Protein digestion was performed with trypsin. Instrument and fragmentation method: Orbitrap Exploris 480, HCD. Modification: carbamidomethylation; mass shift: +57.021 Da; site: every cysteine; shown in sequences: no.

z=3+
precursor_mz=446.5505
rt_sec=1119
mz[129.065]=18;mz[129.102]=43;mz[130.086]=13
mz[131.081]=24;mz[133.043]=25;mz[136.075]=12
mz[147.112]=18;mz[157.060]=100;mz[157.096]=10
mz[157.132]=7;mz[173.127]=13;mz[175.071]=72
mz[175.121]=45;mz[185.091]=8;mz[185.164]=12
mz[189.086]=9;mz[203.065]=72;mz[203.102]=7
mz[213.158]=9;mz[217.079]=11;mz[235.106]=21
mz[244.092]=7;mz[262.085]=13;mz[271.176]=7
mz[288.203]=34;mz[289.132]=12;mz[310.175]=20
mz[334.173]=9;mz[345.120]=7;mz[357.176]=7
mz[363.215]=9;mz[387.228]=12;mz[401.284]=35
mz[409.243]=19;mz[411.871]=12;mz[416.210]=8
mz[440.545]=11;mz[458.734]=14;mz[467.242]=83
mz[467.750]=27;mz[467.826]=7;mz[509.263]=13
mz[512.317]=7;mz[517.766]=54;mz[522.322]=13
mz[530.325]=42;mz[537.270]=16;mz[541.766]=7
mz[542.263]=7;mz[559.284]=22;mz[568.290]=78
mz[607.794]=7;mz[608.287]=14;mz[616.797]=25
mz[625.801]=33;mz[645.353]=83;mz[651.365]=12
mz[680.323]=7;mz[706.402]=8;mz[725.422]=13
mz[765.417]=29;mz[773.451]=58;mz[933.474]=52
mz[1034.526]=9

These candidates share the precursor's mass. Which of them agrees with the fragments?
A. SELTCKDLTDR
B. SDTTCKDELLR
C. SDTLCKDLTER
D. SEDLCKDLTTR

B. Matching the b and y ions to the spectrum gives 3 for A, 14 for B, 6 for C and 3 for D.

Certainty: firm
Fragment ions:
| m/z | ion |
|---|---|
| 175.121 | y1 |
| 288.203 | y2 |
| 401.284 | y3 |
| 530.325 | y4 |
| 645.353 | y5 |
| 773.451 | y6 |
| 387.228 | y6++ |
| 933.474 | y7 |
| 467.242 | y7++ |
| 1034.526 | y8 |
| 517.766 | y8++ |
| 568.290 | y9++ |
| 625.801 | y10++ |
| 203.065 | b2 |
| 271.176 | y2-NH3 |
| 512.317 | y4-H2O |
| 458.734 | y7-NH3++ |
| 559.284 | y9-H2O++ |
| 616.797 | y10-H2O++ |
| 175.071 | a2 |
| 440.545 | prec-H2O+++ |
| 185.091 | internal TT-H2O |
| 189.086 | internal DT-CO |
| 203.102 | internal TT |
| 217.079 | internal DT |
| 262.085 | internal TC |
| 289.132 | internal CK |
| 133.043 | immonium C(cam) |